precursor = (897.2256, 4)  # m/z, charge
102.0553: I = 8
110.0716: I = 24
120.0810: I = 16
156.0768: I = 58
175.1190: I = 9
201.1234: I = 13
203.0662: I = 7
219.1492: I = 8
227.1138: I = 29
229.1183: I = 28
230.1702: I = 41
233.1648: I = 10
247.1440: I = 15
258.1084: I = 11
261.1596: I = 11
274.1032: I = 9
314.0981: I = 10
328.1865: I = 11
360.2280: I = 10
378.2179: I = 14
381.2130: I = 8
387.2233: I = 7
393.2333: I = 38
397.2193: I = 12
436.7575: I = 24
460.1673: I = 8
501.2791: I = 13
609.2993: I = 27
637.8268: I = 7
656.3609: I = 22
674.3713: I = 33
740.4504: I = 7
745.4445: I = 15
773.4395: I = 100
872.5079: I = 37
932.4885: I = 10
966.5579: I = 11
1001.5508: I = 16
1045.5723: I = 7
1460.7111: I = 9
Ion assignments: 773.4395 -> b5; 156.0768 -> y1; 230.1702 -> whole tag; 393.2333 -> b1; 872.5079 -> b6; 674.3713 -> b4; 227.1138 -> y2; 229.1183 -> internal-VE; 609.2993 -> y6; 110.0716 -> H immonium; 656.3609 -> b4-18; 120.0810 -> F immonium; 1001.5508 -> b7; 247.1440 -> internal-VF; 745.4445 -> a5; 201.1234 -> internal-VE-28; 397.2193 -> y4; 966.5579 -> y7; 261.1596 -> internal-FL; 258.1084 -> internal-DAA; 328.1865 -> internal-VVE; 233.1648 -> internal-FL-28; 360.2280 -> internal-IVF; 1460.7111 -> b12; 274.1032 -> internal-SDA; 102.0553 -> E immonium; 381.2130 -> internal-PPSV; 219.1492 -> internal-VF-28; 203.0662 -> internal-SD
Potential peptides:
1. (tmt)-YPPSVVESDAADIVFLIDSSDAVK(tmt)PDGIAH (high)
Modified residues: a TMT 6/10/11-plex tag on the N-terminus and a TMT 6/10/11-plex tag on K24; Molecular formula: C156[13C]8H255N35[15N]2O52; Theoretical neutral mass: 3584.8656 Da; Mass error: +2.1 ppm; Explained intensity: 84%; Cleavages seen: 11 of 29; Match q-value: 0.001; From protein: Collagen alpha-3(VI) chain (Col6a3, E9PWQ3); Organism: Mus musculus; Precursor neutral mass: 3584.873 Da; Residues the ladder does not order: P2-S4, S8-D12, I13-V23, P25-D26, G27-I28

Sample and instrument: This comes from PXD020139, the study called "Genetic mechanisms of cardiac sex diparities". Sample organism: Mus musculus. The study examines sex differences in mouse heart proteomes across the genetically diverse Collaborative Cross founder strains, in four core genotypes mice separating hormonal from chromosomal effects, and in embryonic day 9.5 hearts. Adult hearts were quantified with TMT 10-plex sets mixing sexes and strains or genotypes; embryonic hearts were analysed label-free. Experimental condition: material: heart; mixed conditions: sexes and strains or genotypes in one TMT set; fraction: 3. Digested with trypsin. Fragmentation was carried out by HCD, with Q Exactive HF as the instrument.